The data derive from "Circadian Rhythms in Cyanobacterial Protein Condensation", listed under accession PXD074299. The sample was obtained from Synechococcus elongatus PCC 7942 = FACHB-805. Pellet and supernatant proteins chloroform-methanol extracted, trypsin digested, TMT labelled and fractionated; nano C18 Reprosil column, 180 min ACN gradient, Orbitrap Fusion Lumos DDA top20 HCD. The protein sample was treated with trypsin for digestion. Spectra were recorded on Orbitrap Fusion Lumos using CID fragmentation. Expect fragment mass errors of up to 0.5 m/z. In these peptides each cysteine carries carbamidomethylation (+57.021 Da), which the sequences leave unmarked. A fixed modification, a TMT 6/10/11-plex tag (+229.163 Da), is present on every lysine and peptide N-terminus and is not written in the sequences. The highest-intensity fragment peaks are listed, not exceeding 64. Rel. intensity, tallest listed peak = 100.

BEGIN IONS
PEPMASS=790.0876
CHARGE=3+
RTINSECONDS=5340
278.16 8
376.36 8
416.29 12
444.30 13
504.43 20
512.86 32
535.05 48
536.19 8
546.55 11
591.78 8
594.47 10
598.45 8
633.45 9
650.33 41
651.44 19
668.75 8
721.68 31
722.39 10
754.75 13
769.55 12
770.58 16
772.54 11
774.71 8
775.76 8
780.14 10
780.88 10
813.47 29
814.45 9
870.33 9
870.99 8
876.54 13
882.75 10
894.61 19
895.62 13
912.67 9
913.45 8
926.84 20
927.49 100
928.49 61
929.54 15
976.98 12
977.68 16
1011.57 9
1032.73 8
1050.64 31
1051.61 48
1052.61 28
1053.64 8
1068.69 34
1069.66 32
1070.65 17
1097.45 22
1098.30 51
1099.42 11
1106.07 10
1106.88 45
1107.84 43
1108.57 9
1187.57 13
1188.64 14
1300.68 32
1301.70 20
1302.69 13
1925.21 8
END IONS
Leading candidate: GESFYNPYLPAIVEDLRR 90%
PTMs: only the fixed ones; Molecular formula: C106[13C]4H167N26[15N]O31; Mass error: -0.7 ppm; Share of listed intensity explained: 52%; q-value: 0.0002; Neutral mass: 2367.241 Da; Order not shown by the fragments: G1-E2, S3-F4, P10-D15, L16-R17
Peak labels: y3 (444.30), y9 (1068.69), y9^2+ (535.05), y10^2+ (591.78), y12^2+ (721.68), y16^2+ (976.98), b2 (416.29), b4 (650.33), b5 (813.47), b6 (927.49), b7^2+ (512.86), b8 (1187.57), b8^2+ (594.47), b9 (1300.68), b17^2+ (1097.45), y9-NH3 (1051.61), y17-H2O^2+ (1032.73), y13-H2O^2+ or y6-H2O (769.55), b4 13C (651.44), b5 13C (814.45), b6 13C (928.49), y9-NH3 13C (1052.61), b9 13C (1301.70)